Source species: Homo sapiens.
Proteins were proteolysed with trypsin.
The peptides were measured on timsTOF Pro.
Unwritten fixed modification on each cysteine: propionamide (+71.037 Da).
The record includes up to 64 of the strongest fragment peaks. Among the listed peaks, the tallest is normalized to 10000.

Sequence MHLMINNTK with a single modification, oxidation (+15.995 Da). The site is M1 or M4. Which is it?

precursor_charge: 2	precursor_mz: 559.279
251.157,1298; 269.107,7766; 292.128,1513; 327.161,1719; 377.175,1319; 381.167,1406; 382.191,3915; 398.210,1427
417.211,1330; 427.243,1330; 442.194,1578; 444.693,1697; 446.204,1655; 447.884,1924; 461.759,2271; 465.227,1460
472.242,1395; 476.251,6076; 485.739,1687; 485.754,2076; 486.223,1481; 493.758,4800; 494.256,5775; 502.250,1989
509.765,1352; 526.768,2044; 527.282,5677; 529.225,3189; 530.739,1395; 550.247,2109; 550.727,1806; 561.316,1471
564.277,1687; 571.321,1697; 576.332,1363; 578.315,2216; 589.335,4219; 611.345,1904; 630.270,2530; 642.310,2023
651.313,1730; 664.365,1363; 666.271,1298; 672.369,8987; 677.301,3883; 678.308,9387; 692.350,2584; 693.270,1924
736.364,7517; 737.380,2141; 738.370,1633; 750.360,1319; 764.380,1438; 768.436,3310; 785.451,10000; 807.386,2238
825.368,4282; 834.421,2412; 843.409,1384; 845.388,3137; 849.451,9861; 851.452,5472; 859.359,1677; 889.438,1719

site: M4 | peptide: MHLM[+15.9949]INNTK. It is M4, and not M1, that fits b2 at 269.107, y6 at 736.364 and y7 at 849.451.

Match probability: 0.99
Ion assignments: 269.107 [b2] | 382.191 [b3] | 461.759 [y8-CH4SO^2+] | 465.227 [b4-CH4SO] | 476.251 [y4] | 486.223 [b8^2+] | 493.758 [y8^2+] | 494.256 [y8^2+ 13C] | 527.282 [precursor-CH4SO^2+] | 529.225 [b4] | 571.321 [y5-H2O] | 578.315 [b5-CH4SO] | 589.335 [y5] | 642.310 [b5] | 672.369 [y6-CH4SO] | 736.364 [y6] | 785.451 [y7-CH4SO] | 849.451 [y7]